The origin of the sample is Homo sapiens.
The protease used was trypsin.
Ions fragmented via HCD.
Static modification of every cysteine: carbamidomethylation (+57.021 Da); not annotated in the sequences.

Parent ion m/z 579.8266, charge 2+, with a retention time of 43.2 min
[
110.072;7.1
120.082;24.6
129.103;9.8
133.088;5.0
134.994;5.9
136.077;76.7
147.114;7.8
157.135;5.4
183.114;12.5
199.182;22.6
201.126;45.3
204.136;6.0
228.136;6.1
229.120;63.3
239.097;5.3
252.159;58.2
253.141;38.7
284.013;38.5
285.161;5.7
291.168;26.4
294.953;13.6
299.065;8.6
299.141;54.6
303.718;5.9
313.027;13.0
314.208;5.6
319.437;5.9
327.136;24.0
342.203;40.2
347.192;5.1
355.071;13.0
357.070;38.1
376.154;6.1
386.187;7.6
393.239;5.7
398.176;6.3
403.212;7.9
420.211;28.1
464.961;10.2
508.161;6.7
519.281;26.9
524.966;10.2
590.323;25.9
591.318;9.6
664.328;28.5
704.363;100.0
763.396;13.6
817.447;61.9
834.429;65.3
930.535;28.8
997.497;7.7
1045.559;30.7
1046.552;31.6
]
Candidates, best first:
1. IDIINAVESGK [99%]
Modified residues: none; Intensity explained: 42%
Interpreted peaks: 129.103 = y(1)-H2O, 147.114 = y(1), 201.126 = a(2), 204.136 = y(2), 228.136 = int. IN, 229.120 = b(2), 291.168 = y(3), 314.208 = a(3), 342.203 = b(3), 420.211 = y(4), 519.281 = y(5), 590.323 = y(6), 704.363 = y(7), 817.447 = y(8), 930.535 = y(9), 1045.559 = y(10)